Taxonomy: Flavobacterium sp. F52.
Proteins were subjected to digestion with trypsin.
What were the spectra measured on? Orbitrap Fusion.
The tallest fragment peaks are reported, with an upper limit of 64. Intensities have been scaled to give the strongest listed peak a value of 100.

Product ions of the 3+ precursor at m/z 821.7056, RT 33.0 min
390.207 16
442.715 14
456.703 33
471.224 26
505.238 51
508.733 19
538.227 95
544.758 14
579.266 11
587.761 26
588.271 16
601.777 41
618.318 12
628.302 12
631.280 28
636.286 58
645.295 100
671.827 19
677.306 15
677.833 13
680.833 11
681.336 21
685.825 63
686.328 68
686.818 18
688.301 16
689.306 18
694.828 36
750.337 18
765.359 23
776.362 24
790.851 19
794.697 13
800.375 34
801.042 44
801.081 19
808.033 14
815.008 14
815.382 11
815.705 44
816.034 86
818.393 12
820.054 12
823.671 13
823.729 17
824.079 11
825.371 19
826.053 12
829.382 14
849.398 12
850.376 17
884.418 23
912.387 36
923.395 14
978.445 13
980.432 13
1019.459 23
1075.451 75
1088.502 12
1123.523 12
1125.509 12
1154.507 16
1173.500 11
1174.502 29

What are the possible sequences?
#1 NIREDQQGFNSVYM[+15.9949]M[+15.9949]LDSGAR 99%

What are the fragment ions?
y4 at 390.207, y5 at 505.238, y6 at 618.318, y7 at 765.359, y8 at 912.387, y8(2+) at 456.703, y9 at 1075.451, y9(2+) at 538.227, y10(2+) at 587.761, y11(2+) at 631.280, y12(2+) at 688.301, b5 at 628.302, b7 at 884.418, b7(2+) at 442.715, b8(2+) at 471.224, b9 at 1088.502, b9(2+) at 544.758, b10(2+) at 601.777, b11(2+) at 645.295, b12(2+) at 694.828, b13(2+) at 776.362, b15(2+) at 923.395, b11-H2O(2+) at 636.286, b12-H2O(2+) at 685.825, parent-CH4SO(3+) at 800.375, parent-H2O(3+) at 815.705, parent-NH3(3+) at 816.034, b12-H2O(2+) iso1 at 686.328

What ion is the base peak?
m/z 645.295: b11(2+), the first 11 residues (NIREDQQGFNS), charge 2+.